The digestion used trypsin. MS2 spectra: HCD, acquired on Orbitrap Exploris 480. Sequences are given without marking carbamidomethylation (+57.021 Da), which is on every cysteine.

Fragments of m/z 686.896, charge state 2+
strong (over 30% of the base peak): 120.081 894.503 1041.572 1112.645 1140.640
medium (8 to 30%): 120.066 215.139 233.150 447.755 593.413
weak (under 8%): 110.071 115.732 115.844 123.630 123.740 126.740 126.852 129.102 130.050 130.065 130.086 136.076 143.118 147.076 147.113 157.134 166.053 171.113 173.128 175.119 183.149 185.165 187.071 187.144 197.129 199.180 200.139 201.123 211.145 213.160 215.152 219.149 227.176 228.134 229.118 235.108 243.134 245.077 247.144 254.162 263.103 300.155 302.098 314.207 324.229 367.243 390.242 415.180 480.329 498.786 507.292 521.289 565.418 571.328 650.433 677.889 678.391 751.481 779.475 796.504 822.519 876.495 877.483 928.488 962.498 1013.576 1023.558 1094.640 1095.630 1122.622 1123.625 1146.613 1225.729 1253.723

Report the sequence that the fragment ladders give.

The 2+ precursor at m/z 686.896 corresponds to a neutral mass of 1371.777 Da.

b-ion series, N-terminus onward, starting at 1.007 (a proton):
b2 254.162: +253.155 = tentatively P + R, order unknown
b3 367.243: +113.081 = L/I
b4 480.329: +113.086 = L/I
b5 593.413: +113.084 = L/I
b6 650.433: +57.020 = G
b7 779.475: +129.042 = E
b8 894.503: +115.028 = D
b9 1041.572: +147.069 = F
b10 1140.640: +99.068 = V
b11 1253.723: +113.083 = L/I
What remains between the final b ion and the whole peptide (MH+, less water)? 101.05 = T

Putting the steps together: <253.155>LLLGEDFVLT. This is not a full sequence. L = Leu or Ile.

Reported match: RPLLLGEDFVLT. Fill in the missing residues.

RP accounts for the 253.155 gap (calc. 253.154).
The peptide's calculated mass is 1371.776 Da.

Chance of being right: 0.99
Interpreted peaks:
mz,ion
894.503,b8
1041.572,b9
1140.640,b10
120.081,imm. F
1112.645,a10
233.150,y2
215.139,y2-H2O
447.755,b8^2+
593.413,b5
120.066,y1
779.475,b7
480.329,b4
302.098,internal-GED
1013.576,a9
199.180,internal-LL-CO
185.165,internal-VL-CO
314.207,y3-H2O
521.289,b9^2+
213.160,internal-VL
650.433,b6
227.176,internal-LL
1225.729,a11
183.149,internal-PL-CO
1253.723,b11
877.483,b8-NH3
415.180,internal-LGED
1123.625,b10-H2O iso1
143.118,internal-LG-CO
254.162,b2
211.145,internal-PL
390.242,b7^2+
235.108,internal-DF-CO
187.071,internal-GE
171.113,internal-LG
219.149,internal-FV-CO
1122.622,b10-H2O
263.103,internal-DF
1023.558,b9-H2O
678.391,precursor-H2O^2+ iso1
876.495,b8-H2O
367.243,b3
324.229,internal-PLL
565.418,a5
677.889,precursor-H2O^2+
300.155,internal-LGE
751.481,a7
245.077,internal-ED
247.144,internal-FV